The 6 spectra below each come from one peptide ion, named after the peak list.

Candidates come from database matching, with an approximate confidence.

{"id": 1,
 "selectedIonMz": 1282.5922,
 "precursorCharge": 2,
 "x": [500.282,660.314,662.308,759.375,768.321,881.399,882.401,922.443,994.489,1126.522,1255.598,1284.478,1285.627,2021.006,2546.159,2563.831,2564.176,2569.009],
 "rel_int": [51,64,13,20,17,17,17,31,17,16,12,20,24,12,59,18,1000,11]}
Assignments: y4 at 500.28, y5 +C(+57.02) at 660.31, y6 +V at 759.38, y7 +Y at 922.44, y9 +GF at 1126.52, b6 at 768.32, b7 +I at 881.40, b8 +I at 994.49, y11-H2O++ at 662.31, p at 2564.18, b7 13C at 882.40
Assignment: SQM(+15.99)IYEIIDNSQGFYVC(+57.02)PVER (confidence 0.90)
Theoretical neutral mass: 2563.1723 Da

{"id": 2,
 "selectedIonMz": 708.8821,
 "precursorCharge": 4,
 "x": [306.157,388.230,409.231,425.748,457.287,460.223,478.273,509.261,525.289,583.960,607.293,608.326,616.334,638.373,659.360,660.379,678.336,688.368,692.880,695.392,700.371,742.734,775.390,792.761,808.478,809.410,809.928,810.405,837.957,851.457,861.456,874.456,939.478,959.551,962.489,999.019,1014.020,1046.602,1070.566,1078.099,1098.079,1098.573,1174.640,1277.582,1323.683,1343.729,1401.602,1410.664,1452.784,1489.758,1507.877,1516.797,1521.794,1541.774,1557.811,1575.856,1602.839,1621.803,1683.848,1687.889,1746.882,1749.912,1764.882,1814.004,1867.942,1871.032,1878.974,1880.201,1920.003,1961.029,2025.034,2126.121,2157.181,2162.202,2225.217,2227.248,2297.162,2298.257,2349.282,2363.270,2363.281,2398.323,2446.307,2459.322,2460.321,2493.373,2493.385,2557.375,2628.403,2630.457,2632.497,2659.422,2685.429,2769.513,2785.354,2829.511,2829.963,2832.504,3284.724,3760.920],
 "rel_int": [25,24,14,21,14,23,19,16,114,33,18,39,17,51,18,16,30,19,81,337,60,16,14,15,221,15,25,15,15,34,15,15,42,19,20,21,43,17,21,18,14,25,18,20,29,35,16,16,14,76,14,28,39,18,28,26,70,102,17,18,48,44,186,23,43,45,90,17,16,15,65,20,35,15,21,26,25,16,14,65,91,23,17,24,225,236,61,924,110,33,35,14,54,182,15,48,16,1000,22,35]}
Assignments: y3 +NVR at 388.23, y4 +H at 525.29, y5 +L at 638.37, y6 +G at 695.39, y7 +L at 808.48, y8++ +F at 478.27, y15 at 1814.00, y16 +G at 1871.03, y20++ at 1078.10, y21+++ +A at 742.73, y22 +H at 2363.28, y23 +P at 2460.32, y24 +P at 2557.38, y25 +A at 2628.40, y26 +G at 2685.43, b6 at 607.29, b7 +A at 678.34, b11 at 962.49, b16 at 1516.80, b18 +TM(+15.99) at 1764.88, b19++ +L at 939.48, b20 +F at 2025.03, b22++ +LG at 1098.08, y13-CH4SO at 1507.88, y21-CH4SO at 2162.20, y24-CH4SO at 2493.37, b15-H2O++ at 700.37, b18-H2O at 1746.88, b20-CH4SO at 1961.03, p-CH4SO++++ at 692.88, p at 2832.50, PHA internal at 306.16, b22++ 13C at 1098.57
Assignment: FGAPPHAGGGIGLERVTM(+15.99)LFLGLHNVR (confidence 0.99)
Theoretical neutral mass: 2831.5017 Da

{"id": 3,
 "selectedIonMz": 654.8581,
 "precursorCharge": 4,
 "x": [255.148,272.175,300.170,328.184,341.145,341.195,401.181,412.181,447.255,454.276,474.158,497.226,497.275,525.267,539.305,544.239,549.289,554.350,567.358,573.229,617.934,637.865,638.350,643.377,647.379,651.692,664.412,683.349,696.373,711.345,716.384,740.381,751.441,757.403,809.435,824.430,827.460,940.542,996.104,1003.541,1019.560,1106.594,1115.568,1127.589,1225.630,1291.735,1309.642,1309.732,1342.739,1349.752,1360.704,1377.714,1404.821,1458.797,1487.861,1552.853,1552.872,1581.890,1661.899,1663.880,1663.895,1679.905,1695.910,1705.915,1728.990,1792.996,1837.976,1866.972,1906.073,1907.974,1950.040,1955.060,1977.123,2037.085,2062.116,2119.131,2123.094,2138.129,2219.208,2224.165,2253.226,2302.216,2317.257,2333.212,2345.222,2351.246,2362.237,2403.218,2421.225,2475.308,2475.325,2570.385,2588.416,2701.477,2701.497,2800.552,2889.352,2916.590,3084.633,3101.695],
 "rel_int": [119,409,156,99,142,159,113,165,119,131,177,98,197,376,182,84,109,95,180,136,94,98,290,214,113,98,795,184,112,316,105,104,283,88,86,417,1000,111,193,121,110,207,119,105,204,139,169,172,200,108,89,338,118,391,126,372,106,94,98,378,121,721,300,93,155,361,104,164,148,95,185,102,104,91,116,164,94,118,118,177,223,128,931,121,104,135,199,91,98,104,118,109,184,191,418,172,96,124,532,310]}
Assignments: y4 at 447.26, y6 +PV at 643.38, y8 +PS at 827.46, y9 +L at 940.54, y10++ +H at 539.31, y12 +TI at 1291.74, y13 +I at 1404.82, y15 +QM(+15.99) at 1679.91, y16 +L at 1793.00, y17 +L at 1906.07, y18 +A at 1977.12, y22 at 2317.26, b2 +WL at 300.17, b7 at 711.35, b8 +L at 824.43, y14-CH4SO at 1487.86, y15-H2O at 1661.90, y16-CH4SO at 1728.99, b21-H2O at 2253.23, b21-NH3++ at 1127.59, a2 at 272.18, a7 at 683.35, PAGD internal at 341.15, PAGDA internal at 412.18, PVTAQ internal at 497.28, PAGDAL internal at 525.27
Assignment: WLPAGDALLQM(+15.99)ITIHLPSPVTAQK (confidence 0.99)
Theoretical neutral mass: 2615.4145 Da

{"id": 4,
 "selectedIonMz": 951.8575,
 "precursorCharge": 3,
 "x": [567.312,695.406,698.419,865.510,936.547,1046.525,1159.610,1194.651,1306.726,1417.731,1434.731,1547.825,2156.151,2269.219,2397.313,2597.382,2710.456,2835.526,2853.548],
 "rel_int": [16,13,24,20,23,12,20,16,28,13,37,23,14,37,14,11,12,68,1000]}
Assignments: y5 at 567.31, y6 +K at 695.41, y8 +GI at 865.51, y9 +A at 936.55, y12 +LQE at 1306.73, y19 at 2156.15, y20 +I at 2269.22, y21 +K at 2397.31, b7 at 698.42, b10 +TSC(+57.02) at 1046.53, b11 +I at 1159.61, b13 +FQ at 1434.73, b14 +L at 1547.83, b22++ at 1194.65, p at 2853.55
Assignment: AAISNKITSC(+57.02)IFQLLQEAGIKTAFTK (confidence 0.90)
Theoretical neutral mass: 2852.5470 Da

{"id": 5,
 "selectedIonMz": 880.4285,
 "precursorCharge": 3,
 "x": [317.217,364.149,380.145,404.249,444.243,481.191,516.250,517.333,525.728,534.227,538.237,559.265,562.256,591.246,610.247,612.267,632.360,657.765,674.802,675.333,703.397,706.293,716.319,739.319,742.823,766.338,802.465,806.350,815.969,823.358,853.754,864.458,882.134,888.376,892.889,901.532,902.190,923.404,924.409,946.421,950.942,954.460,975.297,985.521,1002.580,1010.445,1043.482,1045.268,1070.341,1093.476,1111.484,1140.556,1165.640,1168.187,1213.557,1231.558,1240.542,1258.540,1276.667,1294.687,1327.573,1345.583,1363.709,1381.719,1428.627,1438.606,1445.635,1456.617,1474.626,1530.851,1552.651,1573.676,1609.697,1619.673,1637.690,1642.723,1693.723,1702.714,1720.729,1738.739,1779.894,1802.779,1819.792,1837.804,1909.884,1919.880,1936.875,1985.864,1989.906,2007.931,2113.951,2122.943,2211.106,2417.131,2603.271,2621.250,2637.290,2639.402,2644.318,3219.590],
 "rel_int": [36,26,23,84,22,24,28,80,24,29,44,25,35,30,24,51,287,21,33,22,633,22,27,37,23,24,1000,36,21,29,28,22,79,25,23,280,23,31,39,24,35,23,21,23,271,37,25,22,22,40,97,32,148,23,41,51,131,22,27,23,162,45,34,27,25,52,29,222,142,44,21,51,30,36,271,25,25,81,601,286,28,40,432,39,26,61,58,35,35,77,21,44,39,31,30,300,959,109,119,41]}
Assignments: y3 +VAK at 317.22, y4 +S at 404.25, y5 +I at 517.33, y6 +D at 632.36, y7 +A at 703.40, y8 +V at 802.47, y9 +V at 901.53, y10 +T at 1002.58, y11 +Y at 1165.64, y12 +E at 1294.69, y13 +S at 1381.72, b8 at 923.40, b9 +S at 1010.45, b10 +T at 1111.48, b12 +FS at 1345.58, b13 +E at 1474.63, b14 +Y at 1637.69, b15 +T at 1738.74, b16 +V at 1837.80, b17 +V at 1936.88, b19 +AD at 2122.94, y12-H2O at 1276.67, y13-H2O at 1363.71, b10-H2O at 1093.48, b11-H2O at 1240.54, b12-H2O at 1327.57, b13-H2O at 1456.62, b14-H2O at 1619.67, b15-H2O at 1720.73, b16-H2O at 1819.79, b18-H2O at 1989.91, a14 at 1609.70, FSE internal at 364.15, SEY internal at 380.15, SEYT internal at 481.19
Assignment: SVFHFM(+15.99)GTSTFSEYTVVADISVAK (confidence 0.99)
Theoretical neutral mass: 2638.2625 Da

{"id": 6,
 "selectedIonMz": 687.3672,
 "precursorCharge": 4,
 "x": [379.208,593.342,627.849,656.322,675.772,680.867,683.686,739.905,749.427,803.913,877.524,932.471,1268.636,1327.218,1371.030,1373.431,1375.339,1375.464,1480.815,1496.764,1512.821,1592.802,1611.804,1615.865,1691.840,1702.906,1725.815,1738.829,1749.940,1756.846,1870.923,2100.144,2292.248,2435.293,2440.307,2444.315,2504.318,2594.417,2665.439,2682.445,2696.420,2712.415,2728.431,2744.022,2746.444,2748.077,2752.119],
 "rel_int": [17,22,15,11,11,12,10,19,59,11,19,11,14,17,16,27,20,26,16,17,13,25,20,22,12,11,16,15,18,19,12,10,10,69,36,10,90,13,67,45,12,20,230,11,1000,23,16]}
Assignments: y3 +GFR at 379.21, y5 +TL at 593.34, y7 +GV at 749.43, y8 +K at 877.52, y13++ at 739.91, y14 +H at 1615.87, y15 +S at 1702.91, y22 at 2504.32, b11 at 1268.64, b15 at 1756.85, y22-CH4SO at 2440.31, b14-NH3 at 1592.80, b15-H2O at 1738.83, p at 2746.44
Assignment: ELATVRTIC(+57.02)SHVQNM(+15.99)IKGVTLGFR (confidence 0.90)
Theoretical neutral mass: 2745.4418 Da

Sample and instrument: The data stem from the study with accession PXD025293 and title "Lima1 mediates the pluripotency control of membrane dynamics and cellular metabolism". The sample was taken from Mus musculus. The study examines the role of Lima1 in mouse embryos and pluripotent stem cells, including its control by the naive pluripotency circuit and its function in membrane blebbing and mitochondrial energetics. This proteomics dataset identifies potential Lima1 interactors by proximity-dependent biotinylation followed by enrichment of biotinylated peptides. The protease used was trypsin. The experiment used timsTOF Pro as its mass spectrometer. Multiply charged fragments may be listed at their singly charged m/z, since the data were charge-deconvoluted.